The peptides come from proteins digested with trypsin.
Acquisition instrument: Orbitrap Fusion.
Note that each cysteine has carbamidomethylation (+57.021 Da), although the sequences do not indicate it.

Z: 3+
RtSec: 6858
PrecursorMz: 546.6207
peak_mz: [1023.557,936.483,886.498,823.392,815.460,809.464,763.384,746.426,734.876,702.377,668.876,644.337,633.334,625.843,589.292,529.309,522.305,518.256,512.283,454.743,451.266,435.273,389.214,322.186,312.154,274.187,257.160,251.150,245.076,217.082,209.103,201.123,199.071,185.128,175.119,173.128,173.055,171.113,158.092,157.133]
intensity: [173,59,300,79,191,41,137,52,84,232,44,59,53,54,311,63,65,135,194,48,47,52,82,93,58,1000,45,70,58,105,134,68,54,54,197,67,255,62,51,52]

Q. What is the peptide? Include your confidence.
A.
1. GDESLIHALLAEDVR (prob. 0.99)

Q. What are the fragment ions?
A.
175.12 y1 +R
274.19 y2 +V
389.21 y3 +D
518.26 y4 +E
589.29 y5 +A
702.38 y6 +L
815.46 y7 +L
886.50 y8 +A
1023.56 y9 +H
512.28 y9^2
668.88 y12^2 +SLI
173.06 b2 +GD
823.39 b8
936.48 b9 +L
158.09 y1-NH3
257.16 y2-NH3
157.13 internal AL-CO
173.13 internal SL-CO
185.13 internal AL
199.07 internal ES-H2O
201.12 internal SL
209.10 internal HA
217.08 internal ES
245.08 internal DE
251.15 internal IH
322.19 internal IHA
435.27 internal LIHA
451.27 internal SLIH

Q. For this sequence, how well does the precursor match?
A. Calculated m/z 546.6213 implies an error of -1.1 ppm.

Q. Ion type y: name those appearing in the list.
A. y1, y2, y3, y4, y5, y6, y7, y8, y9 and y12.